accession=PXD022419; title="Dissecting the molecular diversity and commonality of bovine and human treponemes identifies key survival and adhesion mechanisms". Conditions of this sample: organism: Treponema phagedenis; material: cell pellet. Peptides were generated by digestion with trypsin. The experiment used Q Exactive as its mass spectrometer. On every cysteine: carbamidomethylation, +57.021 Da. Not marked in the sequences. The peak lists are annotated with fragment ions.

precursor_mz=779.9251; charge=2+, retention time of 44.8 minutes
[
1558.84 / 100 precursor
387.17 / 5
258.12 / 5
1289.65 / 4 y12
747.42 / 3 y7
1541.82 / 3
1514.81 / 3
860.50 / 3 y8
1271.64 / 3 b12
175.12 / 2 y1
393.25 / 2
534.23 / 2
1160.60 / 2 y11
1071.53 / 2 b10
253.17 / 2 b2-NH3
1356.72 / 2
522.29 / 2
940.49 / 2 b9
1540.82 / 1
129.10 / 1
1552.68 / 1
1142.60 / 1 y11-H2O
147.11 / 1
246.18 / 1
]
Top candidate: LREGNEIGAMVTLR
Match confidence: very strong
Runners-up: none
Monoisotopic mass: 1557.8297 Da | Precursor mass error: +3.8 ppm | Share of listed intensity explained: 81% | Protein match: Large ribosomal subunit protein uL5 (rplE, A0A0B7GX58) | Protein positions: 83-96